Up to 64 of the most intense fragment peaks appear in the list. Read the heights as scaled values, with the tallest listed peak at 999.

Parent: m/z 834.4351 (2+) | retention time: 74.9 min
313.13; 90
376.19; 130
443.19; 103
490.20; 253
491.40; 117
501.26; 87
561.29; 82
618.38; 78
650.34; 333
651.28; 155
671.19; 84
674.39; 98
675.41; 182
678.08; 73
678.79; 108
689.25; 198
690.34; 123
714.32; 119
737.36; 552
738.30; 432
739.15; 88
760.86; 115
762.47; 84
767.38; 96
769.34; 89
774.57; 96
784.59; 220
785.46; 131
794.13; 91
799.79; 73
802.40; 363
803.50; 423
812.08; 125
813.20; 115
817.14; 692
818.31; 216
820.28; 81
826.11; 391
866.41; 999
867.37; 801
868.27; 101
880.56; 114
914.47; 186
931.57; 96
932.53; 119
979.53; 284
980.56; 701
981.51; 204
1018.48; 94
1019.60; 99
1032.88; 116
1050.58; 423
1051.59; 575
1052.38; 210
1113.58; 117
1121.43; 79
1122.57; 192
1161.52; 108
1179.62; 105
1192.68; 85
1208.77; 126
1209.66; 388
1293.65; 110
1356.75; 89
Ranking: {"LQAFSAAIESC[+57.0215]NK[+229.1629]": 0.99}
Chemical formula: C69[13C]4H119N18[15N]O23S; Explained intensity: 35%; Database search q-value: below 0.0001; Organism: Homo sapiens; Precursor neutral mass: 1666.856 Da
Identified fragments:
313.13	b3
376.19	y1
443.19	b4-NH3
490.20	y2 or y6^2
561.29	y8^2
618.38	b6
650.34	y3
651.28	y3+i
678.08	y10^2
689.25	b7
737.36	y4
802.40	b8
866.41	y5
914.47	b9-NH3
931.57	b9
979.53	y6
1018.48	b10
1050.58	y7
1121.43	y8
1161.52	b11-NH3

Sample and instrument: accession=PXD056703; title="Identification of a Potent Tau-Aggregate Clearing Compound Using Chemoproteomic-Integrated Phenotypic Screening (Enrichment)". Derived from Homo sapiens. The sample: strain: SH-SY5Y; material: cell lysate; extract: streptavidin enrichment of probe-labelled proteins. Proteins were cut into peptides with trypsin. Acquired on Orbitrap Fusion Lumos with CID. Fragments were measured at unit resolution, so match them within 0.5 m/z.